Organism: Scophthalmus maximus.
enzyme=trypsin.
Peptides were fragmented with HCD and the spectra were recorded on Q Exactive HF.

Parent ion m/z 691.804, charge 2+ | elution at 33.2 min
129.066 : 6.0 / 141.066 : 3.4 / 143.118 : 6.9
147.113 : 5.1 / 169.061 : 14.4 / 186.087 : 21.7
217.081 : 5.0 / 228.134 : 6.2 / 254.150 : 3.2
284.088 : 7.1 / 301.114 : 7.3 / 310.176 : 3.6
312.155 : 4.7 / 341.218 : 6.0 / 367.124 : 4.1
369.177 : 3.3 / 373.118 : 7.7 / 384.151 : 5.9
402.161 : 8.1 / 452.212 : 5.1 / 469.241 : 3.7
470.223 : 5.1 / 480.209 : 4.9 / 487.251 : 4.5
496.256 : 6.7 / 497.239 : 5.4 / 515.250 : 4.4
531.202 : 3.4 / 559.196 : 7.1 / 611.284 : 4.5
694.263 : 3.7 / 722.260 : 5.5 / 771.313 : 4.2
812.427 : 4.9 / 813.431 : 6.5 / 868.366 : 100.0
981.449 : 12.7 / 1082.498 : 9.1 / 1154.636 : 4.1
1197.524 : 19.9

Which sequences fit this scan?
  GQDTLPC(cam)DWYK (0.99)

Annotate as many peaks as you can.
[(147.113, "y1+"), (169.061, "b2-NH3+"), (186.087, "b2+"), (217.081, "int DT"), (284.088, "b3-NH3+"), (301.114, "b3+"), (310.176, "y2+"), (373.118, "int PC(cam)D"), (384.151, "b4-H2O+"), (402.161, "b4+"), (487.251, "a5+"), (496.256, "y3+"), (497.239, "b5-H2O+"), (515.250, "b5+"), (559.196, "int PC(cam)DW"), (611.284, "y4+"), (722.260, "int PC(cam)DWY"), (771.313, "y5+"), (868.366, "y6+"), (981.449, "y7+"), (1082.498, "y8+"), (1197.524, "y9+")]